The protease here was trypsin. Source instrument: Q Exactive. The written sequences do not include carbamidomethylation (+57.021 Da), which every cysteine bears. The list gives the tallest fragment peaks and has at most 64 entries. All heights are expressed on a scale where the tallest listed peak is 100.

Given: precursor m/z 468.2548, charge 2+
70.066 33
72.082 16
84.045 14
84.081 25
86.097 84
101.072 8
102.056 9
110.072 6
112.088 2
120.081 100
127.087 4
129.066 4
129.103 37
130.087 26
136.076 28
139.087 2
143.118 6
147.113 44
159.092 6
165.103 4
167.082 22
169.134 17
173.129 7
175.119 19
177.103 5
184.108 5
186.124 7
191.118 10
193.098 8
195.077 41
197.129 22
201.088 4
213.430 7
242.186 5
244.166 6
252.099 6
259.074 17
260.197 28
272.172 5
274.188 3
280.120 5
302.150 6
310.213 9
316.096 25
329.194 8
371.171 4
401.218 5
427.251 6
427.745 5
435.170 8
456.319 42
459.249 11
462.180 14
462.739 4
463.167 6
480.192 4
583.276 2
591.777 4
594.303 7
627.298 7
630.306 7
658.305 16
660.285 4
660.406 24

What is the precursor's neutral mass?
A neutral mass of 934.495 Da follows from (m/z − 1.00728) × 2.

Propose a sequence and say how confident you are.
QM(+15.99)GFPVIK 99%

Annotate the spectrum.
P immonium 70.066 | V immonium 72.082 | Q-NH3 immonium 84.045 | K-NH3 immonium 84.081 | L/I immonium 86.097 | a1+ 101.072 | F immonium 120.081 | y1-H2O+ 129.103 | y1-NH3+ 130.087 | y1+ 147.113 | internal PV-CO 169.134 | internal PV 197.129 | y2-H2O+ 242.186 | b2-NH3+ 259.074 | y2+ 260.197 | internal GFP 302.150 | internal PVI 310.213 | b3-NH3+ 316.096 | internal GFPV 401.218 | y4+ 456.319 | precursor-H2O++ 459.249 | b4-H2O+ 462.180 | b4-NH3+ 463.167 | b4+ 480.192 | b6-H2O+ 658.305 | y6+ 660.406

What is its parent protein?
Aminopeptidase (DPMN_188354, A0A9D4DQQ9), residues 539 to 546.